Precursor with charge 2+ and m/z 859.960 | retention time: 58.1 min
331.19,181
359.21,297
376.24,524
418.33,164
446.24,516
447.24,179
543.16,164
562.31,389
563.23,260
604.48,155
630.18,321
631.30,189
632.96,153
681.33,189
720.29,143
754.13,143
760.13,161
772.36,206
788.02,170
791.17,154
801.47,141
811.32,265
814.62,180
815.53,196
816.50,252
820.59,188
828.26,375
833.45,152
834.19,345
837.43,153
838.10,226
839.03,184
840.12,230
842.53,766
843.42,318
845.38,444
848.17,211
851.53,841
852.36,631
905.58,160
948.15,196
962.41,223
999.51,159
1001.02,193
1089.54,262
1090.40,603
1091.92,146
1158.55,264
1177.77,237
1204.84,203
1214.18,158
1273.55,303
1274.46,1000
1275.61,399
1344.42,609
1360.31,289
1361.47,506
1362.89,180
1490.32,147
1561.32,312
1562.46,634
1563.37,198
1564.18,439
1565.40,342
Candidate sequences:
* (tmt)-ESPSPTGNSAWK(tmt) | almost certain, 99%
Mods: a TMT 6/10/11-plex tag on the N-terminus and a TMT 6/10/11-plex tag on K12
Chemical formula: C70[13C]8H121N17[15N]2O24
Theoretical neutral mass: 1717.9041 Da
Matched intensity: 23%
Bond coverage: 8 of 11
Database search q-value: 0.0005
Protein: Capping protein inhibiting regulator of actin like (Cracdl, E9Q3M9)
Position in protein: 44-55
Annotated peaks:
331.19,181 a1
359.21,297 b1 or y1-NH3
376.24,524 y1
418.33,164 a2
446.24,516 b2 or y6++
447.24,179 ?
543.16,164 b3
562.31,389 y2
563.23,260 ?
604.48,155 ?
630.18,321 b4
631.30,189 ?
632.96,153 ?
681.33,189 ?
720.29,143 y4
754.13,143 ?
760.13,161 ?
772.36,206 ?
788.02,170 ?
791.17,154 ?
801.47,141 ?
811.32,265 ?
814.62,180 ?
815.53,196 ?
816.50,252 ?
820.59,188 ?
828.26,375 b6
833.45,152 ?
834.19,345 y5
837.43,153 ?
838.10,226 ?
839.03,184 ?
840.12,230 ?
842.53,766 ?
843.42,318 ?
845.38,444 ?
848.17,211 ?
851.53,841 ?
852.36,631 ?
905.58,160 ?
948.15,196 ?
962.41,223 ?
999.51,159 b8
1001.02,193 ?
1089.54,262 y8
1090.40,603 ?
1091.92,146 ?
1158.55,264 y9-H2O
1177.77,237 ?
1204.84,203 ?
1214.18,158 ?
1273.55,303 y10
1274.46,1000 ?
1275.61,399 ?
1344.42,609 ?
1360.31,289 ?
1361.47,506 ?
1362.89,180 ?
1490.32,147 ?
1561.32,312 ?
1562.46,634 ?
1563.37,198 ?
1564.18,439 ?
1565.40,342 ?

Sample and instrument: Species in the dataset: Homo sapiens and Mus musculus. The sample: material: hippocampus; tmt channels: Ubqln2 knockout and wild type littermates mixed; method: TMT10-plex SPS-MS3, Orbitrap Fusion; fraction: 4. Digested with trypsin. Tandem mass spectra were obtained by CID. Fragment masses are of low resolution, good to about 0.5 m/z.